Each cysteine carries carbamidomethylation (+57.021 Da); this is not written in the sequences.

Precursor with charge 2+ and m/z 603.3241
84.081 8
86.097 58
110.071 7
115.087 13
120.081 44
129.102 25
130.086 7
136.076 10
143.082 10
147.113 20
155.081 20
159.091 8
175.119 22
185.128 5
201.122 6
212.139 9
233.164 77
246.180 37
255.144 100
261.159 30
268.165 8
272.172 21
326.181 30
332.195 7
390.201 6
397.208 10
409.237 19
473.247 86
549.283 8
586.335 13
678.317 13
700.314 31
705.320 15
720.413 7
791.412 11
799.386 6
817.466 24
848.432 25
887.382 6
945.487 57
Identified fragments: y9^2 473.247; a2 233.164; L/I immonium 86.097; y9 945.487; F immonium 120.081; y2 246.180; b2 261.159; y8 848.432; y1-H2O 129.102; PG internal 155.081; y1 147.113; y7 791.412; PGIE internal 397.208; IPG internal 268.165; y5 549.283; K-NH3 immonium 84.081; y1-NH3 130.086
Best match: FIPGIETSDVK - 99%
Calculated mass: 1204.6340 Da
Matched intensity: 58%
Backbone bonds with an ion: 6 of 10
Taxon: Nasonia vitripennis

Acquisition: Source organism: Nasonia vitripennis. Digestion was done with trypsin. The measurements were made on Q Exactive HF.